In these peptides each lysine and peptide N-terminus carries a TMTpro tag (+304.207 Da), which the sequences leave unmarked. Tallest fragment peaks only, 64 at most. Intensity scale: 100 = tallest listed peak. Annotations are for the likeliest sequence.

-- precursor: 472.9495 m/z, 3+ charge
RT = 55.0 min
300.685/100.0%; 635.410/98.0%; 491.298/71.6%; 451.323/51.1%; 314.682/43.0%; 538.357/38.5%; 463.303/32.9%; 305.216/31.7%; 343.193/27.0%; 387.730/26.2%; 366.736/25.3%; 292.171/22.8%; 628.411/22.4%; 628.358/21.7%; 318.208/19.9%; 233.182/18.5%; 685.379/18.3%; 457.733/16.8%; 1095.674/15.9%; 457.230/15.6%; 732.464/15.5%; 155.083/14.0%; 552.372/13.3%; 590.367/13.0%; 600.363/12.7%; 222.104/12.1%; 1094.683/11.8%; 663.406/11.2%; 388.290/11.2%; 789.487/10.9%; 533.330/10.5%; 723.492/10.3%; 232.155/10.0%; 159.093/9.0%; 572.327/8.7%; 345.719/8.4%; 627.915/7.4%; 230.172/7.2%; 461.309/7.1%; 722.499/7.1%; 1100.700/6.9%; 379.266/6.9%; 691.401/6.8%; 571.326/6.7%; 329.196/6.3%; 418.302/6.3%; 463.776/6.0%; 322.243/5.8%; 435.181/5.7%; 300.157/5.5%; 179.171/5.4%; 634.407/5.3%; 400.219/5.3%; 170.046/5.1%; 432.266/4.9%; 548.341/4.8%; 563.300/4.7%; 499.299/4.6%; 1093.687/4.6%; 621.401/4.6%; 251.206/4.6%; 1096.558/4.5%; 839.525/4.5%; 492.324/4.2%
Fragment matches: 155.083 is internal GP, 159.093 is imm. W, 305.216 is cleaved tag, 314.682 is b2 2+, 318.208 is y3 2+, 343.193 is b3 2+, 366.736 is y4 2+, 451.323 is y1, 463.303 is a1, 463.776 is y6 2+, 491.298 is b1, 538.357 is y2, 600.363 is a2, 628.358 is b2, 635.410 is y3, 685.379 is b3, 732.464 is y4, 789.487 is y5
Likeliest peptide: WHGPPSK [secure, 99%]
Formula: C54[13C]14H103N13[15N]4O15 | Explained intensity: 52% | Cleavages seen: 6 of 6 | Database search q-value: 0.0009 | Protein: Signal-induced proliferation-associated 1-like protein 2 (Sipa1l2, Q80TE4) | Taxon: Mus musculus | Residues the ladder does not order: none

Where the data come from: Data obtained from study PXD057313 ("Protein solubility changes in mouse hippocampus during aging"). The analysed material came from Mus musculus. Experimental condition: run type: fraction series; material: hippocampus; fraction: 12. The enzyme used for digestion was trypsin. The mass spectrometer used was Orbitrap Exploris 480, with HCD as the fragmentation method.